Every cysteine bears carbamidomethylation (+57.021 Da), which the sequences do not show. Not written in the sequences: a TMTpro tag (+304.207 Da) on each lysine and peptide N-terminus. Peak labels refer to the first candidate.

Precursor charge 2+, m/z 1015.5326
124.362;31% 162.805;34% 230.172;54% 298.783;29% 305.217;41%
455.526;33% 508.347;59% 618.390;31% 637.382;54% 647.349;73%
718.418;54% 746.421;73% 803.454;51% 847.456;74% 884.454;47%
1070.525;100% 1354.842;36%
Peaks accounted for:
intact tag: 305.217
y2: 508.347
y3: 637.382
b5: 647.349
b6: 746.421
b7: 847.456
y5: 884.454
y7: 1070.525
Putative peptide: GGGGNVTLGECSEGK, probability 0.99
Molecular formula: C71[13C]14H142N20[15N]4O30S
Theoretical neutral mass: 2029.0395 Da
Mass error: +5.5 ppm
Intensity explained: 60%
Bonds covered: 7 of 14
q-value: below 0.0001
Organism: Mus musculus
Observed mass: 2029.051 Da
Order taken from the database: G1-N5, G9-E10, C11-S12, G14-K15

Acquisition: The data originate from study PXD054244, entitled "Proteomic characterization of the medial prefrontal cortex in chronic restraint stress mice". Sample source (organism): Mus musculus. The sample: material: medial prefrontal cortex. Proteins were digested with trypsin. Spectra were acquired on Orbitrap Fusion Lumos.